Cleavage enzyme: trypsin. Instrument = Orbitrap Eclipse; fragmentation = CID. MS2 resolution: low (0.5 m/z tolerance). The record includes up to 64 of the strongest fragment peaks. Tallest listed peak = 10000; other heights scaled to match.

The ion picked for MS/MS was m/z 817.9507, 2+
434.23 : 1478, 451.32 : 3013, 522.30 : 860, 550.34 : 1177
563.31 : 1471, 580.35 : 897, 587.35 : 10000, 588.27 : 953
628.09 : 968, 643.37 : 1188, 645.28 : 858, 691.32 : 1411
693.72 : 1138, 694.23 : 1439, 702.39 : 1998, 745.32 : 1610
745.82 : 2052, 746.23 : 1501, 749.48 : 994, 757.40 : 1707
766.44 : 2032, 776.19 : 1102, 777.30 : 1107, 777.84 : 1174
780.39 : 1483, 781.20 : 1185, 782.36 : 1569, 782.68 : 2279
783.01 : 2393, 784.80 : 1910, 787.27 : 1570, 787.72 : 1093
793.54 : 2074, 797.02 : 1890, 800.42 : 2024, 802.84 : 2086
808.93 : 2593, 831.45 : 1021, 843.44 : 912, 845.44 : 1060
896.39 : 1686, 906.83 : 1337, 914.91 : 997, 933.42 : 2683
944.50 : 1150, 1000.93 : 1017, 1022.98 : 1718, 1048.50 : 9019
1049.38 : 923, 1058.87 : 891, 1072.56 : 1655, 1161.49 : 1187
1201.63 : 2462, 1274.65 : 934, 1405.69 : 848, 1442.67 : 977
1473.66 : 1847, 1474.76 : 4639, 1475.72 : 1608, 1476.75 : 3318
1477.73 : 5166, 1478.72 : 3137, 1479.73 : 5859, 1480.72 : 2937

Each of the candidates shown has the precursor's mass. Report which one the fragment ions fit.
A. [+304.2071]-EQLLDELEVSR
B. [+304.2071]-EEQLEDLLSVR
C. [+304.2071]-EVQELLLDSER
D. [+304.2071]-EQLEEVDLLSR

B, namely [+304.2071]-EEQLEDLLSVR.

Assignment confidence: 0.99
Assignments: 587.35 is y5, 1048.50 is b6, 933.42 is b5, 808.93 is p-18^2, 1201.63 is y10, 702.39 is y6, 1072.56 is y9, 434.23 is b1, 563.31 is b2, 691.32 is b3, 1161.49 is b7, 944.50 is y8, 831.45 is y7, 1442.67 is b10-18, 588.27 is y5 iso1, 1274.65 is b8, 1049.38 is b6 iso1